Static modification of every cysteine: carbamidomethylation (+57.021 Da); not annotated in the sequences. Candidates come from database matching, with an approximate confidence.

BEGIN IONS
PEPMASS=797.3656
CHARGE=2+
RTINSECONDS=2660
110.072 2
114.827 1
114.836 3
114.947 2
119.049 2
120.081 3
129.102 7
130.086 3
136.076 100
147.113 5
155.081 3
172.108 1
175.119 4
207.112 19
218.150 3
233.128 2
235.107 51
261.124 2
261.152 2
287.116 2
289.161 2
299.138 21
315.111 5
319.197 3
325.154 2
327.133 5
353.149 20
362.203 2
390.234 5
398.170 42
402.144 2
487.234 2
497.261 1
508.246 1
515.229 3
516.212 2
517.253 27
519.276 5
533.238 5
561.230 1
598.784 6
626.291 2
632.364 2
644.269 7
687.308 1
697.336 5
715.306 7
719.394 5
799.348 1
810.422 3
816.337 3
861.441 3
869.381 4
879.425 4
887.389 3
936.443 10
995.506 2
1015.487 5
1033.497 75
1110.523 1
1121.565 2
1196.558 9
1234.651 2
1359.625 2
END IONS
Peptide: YAYYPGCSLEATAK 99%
Modifications: only the fixed ones
Elemental formula: C72H104N16O23S
Intensity explained: 84%
Bond coverage: 12 of 13
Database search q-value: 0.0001
Observed mass: 1592.717 Da
Order not shown by the fragments: Y1-A2
Interpreted peaks: 147.113 is y1, 218.150 is y2, 319.197 is y3, 390.234 is y4, 519.276 is y5, 632.364 is y6, 719.394 is y7, 879.425 is y8, 936.443 is y9, 1033.497 is y10, 517.253 is y10²⁺, 1196.558 is y11, 598.784 is y11²⁺, 1359.625 is y12, 235.107 is b2, 398.170 is b3, 561.230 is b4, 715.306 is b6, 129.102 is y1-H2O, 130.086 is y1-NH3, 1015.487 is y10-H2O, 508.246 is y10-H2O²⁺, 207.112 is a2, 533.238 is a4, 155.081 is int PG, 233.128 is int YP-CO, 261.124 is int YP, 299.138 is int YY-CO, 315.111 is int PGC, 327.133 is int YY, 402.144 is int PGCS, 515.229 is int PGCSL, 644.269 is int PGCSLE, 136.076 is immonium Y
Probable second peptide in the scan: QENRPAGM[Oxidation]AYFDNALAEAHGGR (3+), giving 175.119 is y1, 289.161 is y3, 697.336 is y7, 810.422 is y8, 995.506 is y10, 1110.523 is y11

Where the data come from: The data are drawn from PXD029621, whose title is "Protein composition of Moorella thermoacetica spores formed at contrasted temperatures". Biological source: Moorella thermoacetica ATCC 39073. Sample details: strain: ATCC 39073; material: spores; treatment: sporulation at 55 °C; medium: meat liver agar; extract: total spore protein extract. Digest: trypsin. The measurements used Exactive Plus as the mass spectrometer and HCD for fragmentation.